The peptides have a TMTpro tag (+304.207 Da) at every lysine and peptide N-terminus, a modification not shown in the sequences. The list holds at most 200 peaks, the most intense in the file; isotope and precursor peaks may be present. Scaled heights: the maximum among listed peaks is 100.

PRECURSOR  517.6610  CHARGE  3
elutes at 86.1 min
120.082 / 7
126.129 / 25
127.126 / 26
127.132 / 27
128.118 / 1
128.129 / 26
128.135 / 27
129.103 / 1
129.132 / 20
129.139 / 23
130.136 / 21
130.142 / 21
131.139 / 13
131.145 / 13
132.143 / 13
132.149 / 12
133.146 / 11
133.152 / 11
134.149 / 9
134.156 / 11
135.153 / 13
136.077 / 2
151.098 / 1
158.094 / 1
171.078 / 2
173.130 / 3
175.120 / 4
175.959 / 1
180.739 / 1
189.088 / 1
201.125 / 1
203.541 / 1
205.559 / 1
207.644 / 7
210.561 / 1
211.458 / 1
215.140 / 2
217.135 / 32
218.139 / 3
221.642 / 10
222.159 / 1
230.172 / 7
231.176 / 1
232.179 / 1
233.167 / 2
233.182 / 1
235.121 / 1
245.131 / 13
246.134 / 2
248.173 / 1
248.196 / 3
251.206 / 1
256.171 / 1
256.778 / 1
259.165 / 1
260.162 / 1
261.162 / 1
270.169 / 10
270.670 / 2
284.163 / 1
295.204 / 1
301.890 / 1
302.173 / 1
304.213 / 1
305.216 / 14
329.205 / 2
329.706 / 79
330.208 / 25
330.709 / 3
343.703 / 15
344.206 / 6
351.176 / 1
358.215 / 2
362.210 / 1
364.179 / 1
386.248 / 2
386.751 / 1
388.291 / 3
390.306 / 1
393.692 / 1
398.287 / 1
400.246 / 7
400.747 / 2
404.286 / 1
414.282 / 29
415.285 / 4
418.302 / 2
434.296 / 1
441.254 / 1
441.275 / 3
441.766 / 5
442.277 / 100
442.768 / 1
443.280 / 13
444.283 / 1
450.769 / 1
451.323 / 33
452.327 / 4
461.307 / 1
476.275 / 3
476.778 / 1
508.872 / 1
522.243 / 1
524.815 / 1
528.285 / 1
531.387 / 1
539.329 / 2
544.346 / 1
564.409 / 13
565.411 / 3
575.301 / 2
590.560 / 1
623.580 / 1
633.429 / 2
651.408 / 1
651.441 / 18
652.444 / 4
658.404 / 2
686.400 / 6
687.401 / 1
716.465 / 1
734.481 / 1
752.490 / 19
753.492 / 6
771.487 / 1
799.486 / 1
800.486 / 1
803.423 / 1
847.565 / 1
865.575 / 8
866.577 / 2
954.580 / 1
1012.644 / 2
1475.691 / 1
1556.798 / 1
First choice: HPFLTSLK
Match probability: 0.99
Other contenders: none
Modified residues: only the fixed ones; Molecular formula: C61[13C]14H121N13[15N]4O17; Precursor mass error: +8.6 ppm; Intensity explained: 79%; Backbone bonds with an ion: 7 of 7; Protein: RAC-gamma serine/threonine-protein kinase (Akt3, Q9WUA6); Taxon: Mus musculus; Stretches of unproven order: none
Labelled peaks: imm(F) (120.082) | tag reporter (126.129) | tag reporter (127.126) | tag reporter (127.132) | tag reporter (128.129) | tag reporter (128.135) | tag reporter (129.132) | tag reporter (129.139) | tag reporter (130.136) | tag reporter (130.142) | tag reporter (131.139) | tag reporter (131.145) | tag reporter (132.143) | tag reporter (132.149) | tag reporter (133.146) | tag reporter (133.152) | tag reporter (134.149) | tag reporter (134.156) | tag reporter (135.153) | int. TS-18 (171.078) | int. SL-28 (173.130) | int. TS (189.088) | int. SL (201.125) | int. LT (215.140) | int. PF-28 (217.135) | int. PF-28 isotope (218.139) | b1^2 (221.642) | int. PF (245.131) | int. PF isotope (246.134) | b2-18^2 (261.162) | b2^2 (270.169) | b2^2 isotope (270.670) | int. LTS-18 (284.163) | int. LTS (302.173) | intact tag (305.216) | b3^2 (343.703) | b3^2 isotope (344.206) | int. PFL (358.215) | int. FLT (362.210) | b4^2 (400.246) | b4^2 isotope (400.747) | a1 (414.282) | a1 isotope (415.285) | y1-17 (434.296) | b5-18^2 (441.766) | b1 (442.277) | b1 isotope (443.280) | b1 2nd isotope (444.283) | b5^2 (450.769) | y1 (451.323) | y1 isotope (452.327) | b2 (539.329) | y2 (564.409) | y2 isotope (565.411) | y3-18 (633.429) | y3 (651.441) | y3 isotope (652.444) | a3 (658.404) | b3 (686.400) | b3 isotope (687.401) | y4-18 (734.481) | y4 (752.490) | y4 isotope (753.492) | a4 (771.487) | b4 (799.486) | b4 isotope (800.486) | y5-18 (847.565) | y5 (865.575) | y5 isotope (866.577) | y6 (1012.644)

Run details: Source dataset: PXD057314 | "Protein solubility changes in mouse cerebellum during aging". Species of origin: Mus musculus. Conditions of this sample: run type: fraction series; material: cerebellum; fraction: 42. The digestion used trypsin. Data were collected with HCD fragmentation on Orbitrap Exploris 480.